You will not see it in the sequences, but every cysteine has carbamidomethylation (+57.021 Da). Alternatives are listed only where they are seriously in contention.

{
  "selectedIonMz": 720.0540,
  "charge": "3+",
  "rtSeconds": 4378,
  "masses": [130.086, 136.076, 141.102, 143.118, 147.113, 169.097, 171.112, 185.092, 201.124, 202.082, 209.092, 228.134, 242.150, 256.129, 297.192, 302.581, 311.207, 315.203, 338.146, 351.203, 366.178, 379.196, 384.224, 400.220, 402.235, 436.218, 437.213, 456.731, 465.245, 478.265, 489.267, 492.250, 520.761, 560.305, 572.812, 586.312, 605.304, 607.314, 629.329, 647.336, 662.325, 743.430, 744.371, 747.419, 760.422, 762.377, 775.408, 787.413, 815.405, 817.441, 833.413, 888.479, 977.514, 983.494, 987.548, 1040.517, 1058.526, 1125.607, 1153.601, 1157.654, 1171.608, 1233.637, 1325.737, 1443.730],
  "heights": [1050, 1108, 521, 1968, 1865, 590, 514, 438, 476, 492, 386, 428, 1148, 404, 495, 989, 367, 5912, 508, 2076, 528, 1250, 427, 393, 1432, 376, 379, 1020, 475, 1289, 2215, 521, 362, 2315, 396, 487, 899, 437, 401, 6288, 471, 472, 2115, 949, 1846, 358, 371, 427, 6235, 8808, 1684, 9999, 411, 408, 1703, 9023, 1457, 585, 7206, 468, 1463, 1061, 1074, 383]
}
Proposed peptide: EPAVVEHAPAGLVAGLSASSPAK (very strong)
Mods: none
Elemental formula: C95H156N26O31
Precursor error: -1.3 ppm
Share of listed intensity explained: 88%
Bond coverage: 14 of 22
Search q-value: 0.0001
Stretches of unproven order: E1-H7, P9-A10, P21-A22
Identified fragments:
888.479 y10
1040.517 b11-H2O
817.441 y9
1153.601 b12-H2O
647.336 y7
815.405 b8-H2O
315.203 y3
560.305 y6
489.267 y5
744.371 b7-H2O
143.118 internal AV-CO
147.113 y1
760.422 y8
987.548 y11
833.413 b8
1171.608 b12
1058.526 b11
402.235 y4
478.265 b5-H2O
379.196 b4-H2O
242.150 internal AGL
1325.737 y15
130.086 y1-NH3
456.731 b9-H2O++
169.097 internal PA
366.178 internal VEH
141.102 internal PA-CO
492.250 b10-H2O++
171.112 internal AV
338.146 internal EHA
297.192 y3-H2O
586.312 b12++
201.124 y2-NH3
465.245 internal VVEH
1157.654 y13
185.092 internal SP
607.314 b6-H2O
228.134 internal VAG
384.224 y4-H2O
983.494 b10-H2O
256.129 internal SPA
629.329 y7-H2O
400.220 y9-H2O++
209.092 b2-H2O
437.213 internal VEHA
520.761 b11-H2O++
762.377 b7

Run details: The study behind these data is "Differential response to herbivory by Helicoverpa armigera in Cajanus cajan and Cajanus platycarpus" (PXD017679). The biological material was derived from Cajanus cajan. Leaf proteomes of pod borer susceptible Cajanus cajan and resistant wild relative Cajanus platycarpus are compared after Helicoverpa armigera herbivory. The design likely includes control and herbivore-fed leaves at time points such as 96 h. Conditions of this sample: material: leaf. The protein sample was treated with trypsin for digestion. Instrument = Q Exactive HF.